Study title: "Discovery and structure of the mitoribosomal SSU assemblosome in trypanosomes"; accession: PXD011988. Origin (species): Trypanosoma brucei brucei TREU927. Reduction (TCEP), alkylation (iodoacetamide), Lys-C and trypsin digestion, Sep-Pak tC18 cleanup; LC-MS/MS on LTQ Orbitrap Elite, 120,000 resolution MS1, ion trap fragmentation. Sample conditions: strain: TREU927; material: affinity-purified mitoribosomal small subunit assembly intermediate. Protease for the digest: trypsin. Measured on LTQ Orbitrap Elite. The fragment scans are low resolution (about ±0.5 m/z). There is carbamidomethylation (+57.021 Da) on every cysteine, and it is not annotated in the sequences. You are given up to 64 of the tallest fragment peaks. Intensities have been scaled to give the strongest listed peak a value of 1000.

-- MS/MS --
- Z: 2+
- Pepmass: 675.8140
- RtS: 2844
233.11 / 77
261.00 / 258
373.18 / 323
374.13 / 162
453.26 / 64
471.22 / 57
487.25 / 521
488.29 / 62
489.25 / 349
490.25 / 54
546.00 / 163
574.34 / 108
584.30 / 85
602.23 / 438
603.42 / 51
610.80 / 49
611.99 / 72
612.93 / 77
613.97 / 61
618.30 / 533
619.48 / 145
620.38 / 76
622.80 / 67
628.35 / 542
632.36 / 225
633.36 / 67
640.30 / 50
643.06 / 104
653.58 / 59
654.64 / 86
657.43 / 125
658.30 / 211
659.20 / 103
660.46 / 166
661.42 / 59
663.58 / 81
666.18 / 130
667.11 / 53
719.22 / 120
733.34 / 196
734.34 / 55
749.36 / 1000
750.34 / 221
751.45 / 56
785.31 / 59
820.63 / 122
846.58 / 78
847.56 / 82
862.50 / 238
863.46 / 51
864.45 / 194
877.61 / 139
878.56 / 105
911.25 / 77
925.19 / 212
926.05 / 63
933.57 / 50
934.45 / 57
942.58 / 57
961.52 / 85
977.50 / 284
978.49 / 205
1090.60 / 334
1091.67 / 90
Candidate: MELDIMMNPTR, probability 0.99
Elemental formula: C55H95N15O18S3
Mass error: -0.5 ppm
Matched intensity: 59%
Bonds covered: 7 of 10
From protein: Flagellar attachment zone protein 1 conserved domain-containing protein (TB927.1.4310, Q4GYE7)
Neutral mass: 1349.613 Da
Annotation:
- y3, 373.18
- y4, 487.25
- y5, 618.30
- y6, 749.36
- y7, 862.50
- y8, 977.50
- y9, 1090.60
- y9++, 546.00
- b2, 261.00
- b4, 489.25
- b5, 602.23
- b6, 733.34
- b7, 864.45
- b4-H2O, 471.22
- b5-H2O, 584.30
- b8-NH3, 961.52
- a2, 233.11
- a5, 574.34
- y4 iso1, 488.29
- b4 iso1, 490.25
- b5 iso1, 603.42
- y5 iso1, 619.48
- b6 iso1, 734.34
- y6 iso1, 750.34
- y7 iso1, 863.46
- y9 iso1, 1091.67